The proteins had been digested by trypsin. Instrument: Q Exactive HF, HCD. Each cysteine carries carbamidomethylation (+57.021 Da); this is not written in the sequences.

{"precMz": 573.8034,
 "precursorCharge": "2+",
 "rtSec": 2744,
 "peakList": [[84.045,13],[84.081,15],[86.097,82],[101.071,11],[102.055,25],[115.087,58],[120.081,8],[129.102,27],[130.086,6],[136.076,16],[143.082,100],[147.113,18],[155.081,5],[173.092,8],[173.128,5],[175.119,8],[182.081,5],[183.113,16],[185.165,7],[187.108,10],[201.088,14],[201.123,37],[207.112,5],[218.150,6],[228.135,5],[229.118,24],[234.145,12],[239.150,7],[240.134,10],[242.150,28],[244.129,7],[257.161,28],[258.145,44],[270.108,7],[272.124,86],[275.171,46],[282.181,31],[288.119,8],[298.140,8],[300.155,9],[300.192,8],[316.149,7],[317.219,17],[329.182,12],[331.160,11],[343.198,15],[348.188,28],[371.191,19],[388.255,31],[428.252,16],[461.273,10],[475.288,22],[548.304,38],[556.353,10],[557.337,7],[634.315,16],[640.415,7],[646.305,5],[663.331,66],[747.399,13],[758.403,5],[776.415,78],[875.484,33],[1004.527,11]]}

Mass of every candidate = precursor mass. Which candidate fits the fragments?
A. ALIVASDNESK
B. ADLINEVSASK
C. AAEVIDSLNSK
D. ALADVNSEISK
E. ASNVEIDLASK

Pick C, AAEVIDSLNSK.

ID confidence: firm
Ion assignments: 143.082 -> b2 | 272.124 -> b3 | 86.097 -> immonium L/I | 776.415 -> y7 | 663.331 -> y6 | 115.087 -> a2 | 548.304 -> y5 | 201.123 -> internal SL | 875.484 -> y8 | 348.188 -> y3 | 129.102 -> y1-H2O | 102.055 -> immonium E | 229.118 -> internal EV | 371.191 -> b4 | 147.113 -> y1 | 183.113 -> internal SL-H2O | 84.081 -> immonium K-NH3 | 343.198 -> a4 | 201.088 -> internal AE | 84.045 -> immonium E-H2O | 234.145 -> y2 | 1004.527 -> y9 | 331.160 -> y3-NH3 | 461.273 -> y4 | 300.155 -> internal AEV | 173.092 -> internal AE-CO | 298.140 -> internal IDS-H2O | 244.129 -> a3 | 316.149 -> internal IDS | 130.086 -> y1-NH3 | 758.403 -> y7-H2O | 646.305 -> y6-NH3 | 228.135 -> internal LN | 173.128 -> internal SL-CO